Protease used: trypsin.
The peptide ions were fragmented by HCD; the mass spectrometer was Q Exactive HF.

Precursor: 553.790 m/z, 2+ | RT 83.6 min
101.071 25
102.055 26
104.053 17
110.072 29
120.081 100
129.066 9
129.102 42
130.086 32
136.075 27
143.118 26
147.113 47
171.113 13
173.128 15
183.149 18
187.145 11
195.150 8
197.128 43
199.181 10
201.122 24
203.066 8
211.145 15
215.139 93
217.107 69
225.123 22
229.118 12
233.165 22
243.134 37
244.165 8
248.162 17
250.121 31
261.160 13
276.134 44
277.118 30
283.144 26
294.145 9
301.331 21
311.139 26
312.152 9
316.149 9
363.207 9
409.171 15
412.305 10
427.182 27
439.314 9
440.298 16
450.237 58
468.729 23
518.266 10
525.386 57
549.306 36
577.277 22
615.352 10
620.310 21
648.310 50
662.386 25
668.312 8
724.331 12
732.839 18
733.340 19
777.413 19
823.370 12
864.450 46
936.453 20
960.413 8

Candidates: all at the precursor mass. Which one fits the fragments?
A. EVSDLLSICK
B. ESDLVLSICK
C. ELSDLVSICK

Option C. Number of matched b and y ions: 6 for A, 5 for B and 9 for C.

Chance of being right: 99%
Peak annotations:
m/z 215.139: a2
m/z 450.237: y4
m/z 147.113: y1
m/z 864.450: y8
m/z 129.102: y1-18
m/z 243.134: b2
m/z 549.306: y5
m/z 130.086: y1-17
m/z 250.121: y2
m/z 427.182: b4-18
m/z 102.055: a1
m/z 662.386: y6
m/z 225.123: b2-18
m/z 777.413: y7
m/z 316.149: int. LSD
m/z 312.152: b3-18
m/z 363.207: y3